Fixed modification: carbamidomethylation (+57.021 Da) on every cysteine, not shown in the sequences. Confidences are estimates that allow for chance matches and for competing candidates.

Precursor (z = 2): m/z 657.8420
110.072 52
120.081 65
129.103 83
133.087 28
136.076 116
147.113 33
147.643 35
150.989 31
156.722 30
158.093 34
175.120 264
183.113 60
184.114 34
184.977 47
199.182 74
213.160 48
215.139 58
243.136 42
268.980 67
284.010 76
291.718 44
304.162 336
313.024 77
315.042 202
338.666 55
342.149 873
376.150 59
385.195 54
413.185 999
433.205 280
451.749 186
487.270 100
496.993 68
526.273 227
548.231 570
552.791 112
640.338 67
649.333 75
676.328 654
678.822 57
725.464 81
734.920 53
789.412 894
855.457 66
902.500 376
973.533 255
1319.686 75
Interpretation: [Gln->pyro-Glu]-QVMALLKDEER - 0.99
Elemental formula: C56H95N15O19S | Error: +3.4 ppm | Source protein: Epsin-3 (EPN3, Q9H201) | Location: 129-139 | Organism: Homo sapiens | Measured neutral mass: 1313.669 Da
Annotation: y1-NH3 = 158.093, y1 = 175.120, a2 = 183.113, y2 = 304.162, y5²⁺ = 338.666, b3 = 342.149, b4 = 413.185, y3 = 433.205, y7²⁺ = 451.749, y8²⁺ = 487.270, b5 = 526.273, y4 = 548.231, y9²⁺ = 552.791, prec-NH3²⁺ = 649.333, y5 = 676.328, y6 = 789.412, y7 = 902.500, y8 = 973.533

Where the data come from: Sample species: Homo sapiens. Digestion of the proteins employed trypsin. Fragmented by HCD.